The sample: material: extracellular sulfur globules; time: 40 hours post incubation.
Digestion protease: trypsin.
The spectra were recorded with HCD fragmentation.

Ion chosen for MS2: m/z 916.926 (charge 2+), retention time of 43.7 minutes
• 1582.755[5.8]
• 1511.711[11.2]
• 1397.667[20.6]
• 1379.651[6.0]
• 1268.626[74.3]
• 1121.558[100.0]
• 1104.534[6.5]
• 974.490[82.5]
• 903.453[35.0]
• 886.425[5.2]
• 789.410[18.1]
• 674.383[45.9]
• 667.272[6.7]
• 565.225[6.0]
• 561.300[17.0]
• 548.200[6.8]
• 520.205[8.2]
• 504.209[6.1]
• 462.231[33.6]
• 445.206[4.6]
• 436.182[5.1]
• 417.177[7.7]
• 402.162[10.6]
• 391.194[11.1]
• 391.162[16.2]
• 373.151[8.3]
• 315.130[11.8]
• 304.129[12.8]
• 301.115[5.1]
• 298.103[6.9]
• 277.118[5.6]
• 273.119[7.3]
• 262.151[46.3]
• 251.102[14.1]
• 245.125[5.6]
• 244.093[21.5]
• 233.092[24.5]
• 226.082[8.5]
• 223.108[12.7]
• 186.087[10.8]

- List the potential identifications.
  YSANEFFANDLVAESR (prob. 99%)

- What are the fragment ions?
  262.151 y2; 391.194 y3; 462.231 y4; 561.300 y5; 674.383 y6; 789.410 y7; 903.453 y8; 974.490 y9; 1121.558 y10; 1268.626 y11; 1397.667 y12; 1511.711 y13; 1582.755 y14; 251.102 b2; 436.182 b4; 565.225 b5; 245.125 y2-NH3; 445.206 y4-NH3; 886.425 y8-NH3; 1104.534 y10-NH3; 1379.651 y12-H2O; 233.092 b2-H2O; 304.129 b3-H2O; 548.200 b5-NH3; 223.108 a2; 186.087 internal AN; 226.082 internal NE-H2O; 244.093 internal NE; 273.119 internal SAN; 277.118 internal EF; 301.115 internal AND; 315.130 internal ANE; 373.151 internal NEF-H2O; 391.162 internal NEF; 402.162 internal SANE

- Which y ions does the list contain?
  y2, y3, y4, y5, y6, y7, y8, y9, y10, y11, y12, y13 and y14.

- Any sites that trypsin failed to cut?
  No missed sites.

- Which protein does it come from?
  Malonyl-[acyl-carrier protein] O-methyltransferase (bioC, Q8KGB9), residues 69 to 84.

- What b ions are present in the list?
  b2, b4 and b5.